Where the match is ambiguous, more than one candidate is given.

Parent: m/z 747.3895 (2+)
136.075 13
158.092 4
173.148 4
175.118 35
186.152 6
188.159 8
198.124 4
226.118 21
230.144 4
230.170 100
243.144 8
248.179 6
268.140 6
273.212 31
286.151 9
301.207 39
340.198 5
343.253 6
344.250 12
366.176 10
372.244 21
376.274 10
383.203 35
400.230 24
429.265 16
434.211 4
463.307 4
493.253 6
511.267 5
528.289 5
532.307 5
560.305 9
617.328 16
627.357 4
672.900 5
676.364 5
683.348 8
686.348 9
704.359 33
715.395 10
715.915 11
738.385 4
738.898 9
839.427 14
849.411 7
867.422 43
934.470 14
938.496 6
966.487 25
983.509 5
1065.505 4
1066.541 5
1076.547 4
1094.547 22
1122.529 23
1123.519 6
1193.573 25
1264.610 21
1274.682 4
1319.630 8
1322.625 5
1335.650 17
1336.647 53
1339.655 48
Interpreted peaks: 136.08 imm. Y | 158.09 y1-NH3 | 175.12 y1 | 198.12 int QP-CO | 226.12 int QP | 230.17 cleaved tag | 273.21 a1 | 286.15 y2-NH3 | 301.21 b1 | 344.25 a2 | 372.24 b2 | 383.20 y3-NH3 | 400.23 y3 | 429.27 b3 | 511.27 y4-NH3 | 528.29 y4 | 532.31 a4 | 560.31 b4 | 617.33 b5 | 627.36 y5 | 676.36 a6 | 686.35 b6-H2O | 704.36 b6 | 738.39 parent-H2O 2+ | 839.43 a7 | 849.41 b7-H2O | 867.42 b7 | 934.47 y8 | 938.50 a8 | 966.49 b8 | 1065.51 y9 | 1076.55 b9-H2O | 1094.55 b9 | 1122.53 y10 | 1193.57 y11
Top hit: [+229.1629]-AAGMGSYVQPQR
Confidence in the match: confident
Could also be: none found
Molecular formula: C61[13C]4H105N18[15N]O19S; Calculated mass: 1492.7659 Da; Mass error: -1.0 ppm; Intensity explained: 68%; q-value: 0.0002; Order not fixed by the main ion series: P10-Q11

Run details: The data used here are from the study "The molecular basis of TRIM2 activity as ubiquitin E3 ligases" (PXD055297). Organisms in this study: Homo sapiens and Mus musculus. Experimental condition: method: TMT isobaric labelling, high pH reversed-phase fractionation, nanoLC-MS/MS DDA; fraction: fraction 10. The protease here was trypsin. Fragmentation: HCD.